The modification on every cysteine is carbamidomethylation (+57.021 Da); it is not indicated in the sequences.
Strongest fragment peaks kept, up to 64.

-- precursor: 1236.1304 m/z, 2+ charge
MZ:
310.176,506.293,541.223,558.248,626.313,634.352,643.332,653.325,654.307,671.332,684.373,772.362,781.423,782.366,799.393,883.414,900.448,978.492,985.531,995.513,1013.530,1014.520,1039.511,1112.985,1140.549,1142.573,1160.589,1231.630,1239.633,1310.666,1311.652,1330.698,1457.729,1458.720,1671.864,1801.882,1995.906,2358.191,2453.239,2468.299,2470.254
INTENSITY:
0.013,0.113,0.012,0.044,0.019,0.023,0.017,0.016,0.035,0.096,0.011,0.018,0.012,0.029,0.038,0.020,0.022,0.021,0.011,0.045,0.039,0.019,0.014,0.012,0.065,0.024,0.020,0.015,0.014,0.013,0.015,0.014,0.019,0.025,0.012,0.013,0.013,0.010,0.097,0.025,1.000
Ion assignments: b20-NH3++ at 1140.55, b9-H2O at 995.51, b9 at 1013.53, y12 at 1458.72, b10-H2O at 1142.57, b8 at 900.45, y7 at 883.41, b10 at 1160.59, b11 at 1231.63, y11 at 1311.65, a9 at 985.53
Sequence: SQLEELEALFAKTQYPDVYAR
Estimated confidence: 0.70

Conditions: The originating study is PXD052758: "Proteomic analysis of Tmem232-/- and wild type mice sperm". The sample was obtained from Mus musculus. Experimental condition: material: sperm from caudal epididymis; time: 8 weeks old; multiplexed genotypes: Tmem232 knockout and wild type. Cleaved with trypsin. Spectra were acquired on timsTOF Pro. Where isotope peaks gave a fragment's charge, it was converted to its singly charged m/z.